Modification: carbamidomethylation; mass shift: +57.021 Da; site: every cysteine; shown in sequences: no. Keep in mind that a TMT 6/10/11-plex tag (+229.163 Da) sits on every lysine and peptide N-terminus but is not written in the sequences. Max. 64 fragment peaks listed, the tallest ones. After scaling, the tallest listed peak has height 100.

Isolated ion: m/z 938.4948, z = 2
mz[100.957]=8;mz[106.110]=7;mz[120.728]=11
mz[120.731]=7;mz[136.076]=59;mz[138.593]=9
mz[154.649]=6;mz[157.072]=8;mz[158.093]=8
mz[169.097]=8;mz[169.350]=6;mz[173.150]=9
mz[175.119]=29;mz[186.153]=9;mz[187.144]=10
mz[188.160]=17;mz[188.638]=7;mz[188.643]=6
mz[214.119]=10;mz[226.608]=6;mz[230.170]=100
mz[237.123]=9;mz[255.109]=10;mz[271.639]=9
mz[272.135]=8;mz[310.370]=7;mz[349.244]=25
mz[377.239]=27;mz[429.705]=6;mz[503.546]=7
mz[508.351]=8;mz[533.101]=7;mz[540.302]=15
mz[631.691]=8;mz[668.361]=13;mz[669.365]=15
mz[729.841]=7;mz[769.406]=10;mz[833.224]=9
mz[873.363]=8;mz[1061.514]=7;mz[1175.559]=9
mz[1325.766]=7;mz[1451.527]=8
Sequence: FYQTYENVVTLNR
How sure: confident, 99%
Could also be: none found
Modifications: only the fixed ones
Chemical formula: C83[13C]4H131N20[15N]O25
Monoisotopic mass: 1874.9730 Da
Error: +1.1 ppm
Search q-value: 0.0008
Source protein: Nuclear receptor binding SET domain protein (NSD, Q8MT36)
Protein positions: 524-536
Organism: Drosophila melanogaster
Measured neutral mass: 1874.975 Da
Annotated peaks:
mz[100.957]=8 ?;mz[106.110]=7 ?;mz[120.728]=11 ?
mz[120.731]=7 ?;mz[136.076]=59 imm(Y);mz[138.593]=9 ?
mz[154.649]=6 ?;mz[157.072]=8 ?;mz[158.093]=8 y(1)-NH3
mz[169.097]=8 ?;mz[169.350]=6 ?;mz[173.150]=9 ?
mz[175.119]=29 y(1);mz[186.153]=9 ?;mz[187.144]=10 ?
mz[188.160]=17 ?;mz[188.638]=7 ?;mz[188.643]=6 ?
mz[214.119]=10 ?;mz[226.608]=6 ?;mz[230.170]=100 intact tag
mz[237.123]=9 ?;mz[255.109]=10 ?;mz[271.639]=9 ?
mz[272.135]=8 y(2)-NH3;mz[310.370]=7 ?;mz[349.244]=25 a(1)
mz[377.239]=27 b(1);mz[429.705]=6 ?;mz[503.546]=7 ?
mz[508.351]=8 ?;mz[533.101]=7 ?;mz[540.302]=15 b(2)
mz[631.691]=8 ?;mz[668.361]=13 b(3);mz[669.365]=15 ?
mz[729.841]=7 ?;mz[769.406]=10 b(4);mz[833.224]=9 ?
mz[873.363]=8 ?;mz[1061.514]=7 b(6);mz[1175.559]=9 b(7)
mz[1325.766]=7 ?;mz[1451.527]=8 ?

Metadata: This sample is of Drosophila melanogaster origin. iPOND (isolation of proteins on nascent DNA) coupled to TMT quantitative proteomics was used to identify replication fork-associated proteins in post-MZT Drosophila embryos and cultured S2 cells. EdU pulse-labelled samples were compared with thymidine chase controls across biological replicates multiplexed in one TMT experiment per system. Sample conditions: material: whole embryos; time: 3-5 h after egg laying (post-MZT); extract: iPOND streptavidin pull-down of EdU-labelled nascent chromatin; multiplexed conditions: EdU pulse and thymidine chase replicates. Protease for the digest: trypsin. Ions fragmented via HCD.